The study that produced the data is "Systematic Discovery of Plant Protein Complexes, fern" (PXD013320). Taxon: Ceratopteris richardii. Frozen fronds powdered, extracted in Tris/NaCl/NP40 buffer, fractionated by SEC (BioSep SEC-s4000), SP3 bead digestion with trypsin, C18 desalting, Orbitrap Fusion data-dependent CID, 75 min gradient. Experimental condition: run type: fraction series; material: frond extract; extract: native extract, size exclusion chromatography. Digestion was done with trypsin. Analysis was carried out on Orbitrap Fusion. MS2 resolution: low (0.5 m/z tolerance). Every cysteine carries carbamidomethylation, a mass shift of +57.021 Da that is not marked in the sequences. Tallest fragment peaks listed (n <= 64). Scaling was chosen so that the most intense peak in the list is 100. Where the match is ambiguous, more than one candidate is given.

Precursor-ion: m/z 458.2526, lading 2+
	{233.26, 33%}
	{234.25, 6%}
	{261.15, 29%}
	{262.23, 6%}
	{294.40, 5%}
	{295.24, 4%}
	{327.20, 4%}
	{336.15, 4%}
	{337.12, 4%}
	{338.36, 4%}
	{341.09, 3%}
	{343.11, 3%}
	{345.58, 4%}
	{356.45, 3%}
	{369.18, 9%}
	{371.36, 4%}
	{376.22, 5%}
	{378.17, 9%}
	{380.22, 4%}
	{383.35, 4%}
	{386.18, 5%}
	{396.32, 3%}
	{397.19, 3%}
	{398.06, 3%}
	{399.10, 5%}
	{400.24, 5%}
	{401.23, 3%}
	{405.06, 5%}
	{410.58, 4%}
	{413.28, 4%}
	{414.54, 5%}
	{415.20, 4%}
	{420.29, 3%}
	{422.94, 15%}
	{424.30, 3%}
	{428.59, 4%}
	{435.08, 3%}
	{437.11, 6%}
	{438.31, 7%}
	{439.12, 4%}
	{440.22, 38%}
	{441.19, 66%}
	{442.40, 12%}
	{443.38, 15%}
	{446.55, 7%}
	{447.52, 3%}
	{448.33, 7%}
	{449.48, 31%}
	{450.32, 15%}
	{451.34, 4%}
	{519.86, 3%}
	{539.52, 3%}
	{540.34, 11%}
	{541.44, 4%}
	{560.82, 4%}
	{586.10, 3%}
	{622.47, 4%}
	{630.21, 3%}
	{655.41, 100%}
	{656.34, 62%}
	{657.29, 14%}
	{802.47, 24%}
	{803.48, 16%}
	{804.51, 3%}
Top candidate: LFDFVFK
Match confidence: more likely than not, 70%
Assignments: 655.41: y5; 233.26: a2; 449.48: p-H2O^2+; 261.15: b2; 802.47: y6; 803.48: y6 isotope; 540.34: y4; 622.47: b5; 541.44: y4 isotope